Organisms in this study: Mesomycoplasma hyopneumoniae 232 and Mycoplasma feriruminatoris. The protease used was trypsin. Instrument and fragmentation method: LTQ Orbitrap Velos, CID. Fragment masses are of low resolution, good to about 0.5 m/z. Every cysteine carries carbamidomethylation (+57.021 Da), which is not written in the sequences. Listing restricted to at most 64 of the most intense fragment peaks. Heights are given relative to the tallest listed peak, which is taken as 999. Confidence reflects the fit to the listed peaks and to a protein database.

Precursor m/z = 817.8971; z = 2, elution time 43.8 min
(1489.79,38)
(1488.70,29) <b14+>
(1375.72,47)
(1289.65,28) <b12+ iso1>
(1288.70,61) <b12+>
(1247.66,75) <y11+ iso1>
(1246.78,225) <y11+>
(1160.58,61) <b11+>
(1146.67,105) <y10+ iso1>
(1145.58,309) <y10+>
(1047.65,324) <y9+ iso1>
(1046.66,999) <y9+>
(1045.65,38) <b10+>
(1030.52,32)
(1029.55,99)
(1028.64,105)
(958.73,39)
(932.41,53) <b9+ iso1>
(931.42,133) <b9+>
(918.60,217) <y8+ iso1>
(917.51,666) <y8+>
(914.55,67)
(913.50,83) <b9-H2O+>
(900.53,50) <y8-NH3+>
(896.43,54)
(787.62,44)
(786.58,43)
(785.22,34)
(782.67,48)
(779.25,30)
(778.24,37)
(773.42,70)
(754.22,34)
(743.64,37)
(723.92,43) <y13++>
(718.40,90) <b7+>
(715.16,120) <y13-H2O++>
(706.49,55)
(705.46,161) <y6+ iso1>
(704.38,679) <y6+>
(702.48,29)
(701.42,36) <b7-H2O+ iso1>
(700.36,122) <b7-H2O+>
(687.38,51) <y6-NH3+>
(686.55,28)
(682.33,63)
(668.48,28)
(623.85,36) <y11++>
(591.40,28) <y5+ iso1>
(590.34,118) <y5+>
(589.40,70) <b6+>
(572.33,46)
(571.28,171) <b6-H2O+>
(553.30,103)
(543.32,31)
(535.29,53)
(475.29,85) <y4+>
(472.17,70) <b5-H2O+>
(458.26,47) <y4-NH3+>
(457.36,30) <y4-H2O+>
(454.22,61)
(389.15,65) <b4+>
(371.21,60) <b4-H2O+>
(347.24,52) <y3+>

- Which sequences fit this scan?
  TSAETVENVNDQSLK
Est. probability: 0.99

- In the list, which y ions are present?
  y3, y4, y5, y6, y8, y9, y10, y11 and y13.

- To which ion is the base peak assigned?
  The m/z 1046.66 peak is y9+, meaning the last 9 residues (ENVNDQSLK), charge 1+.

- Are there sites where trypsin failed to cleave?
  None were missed.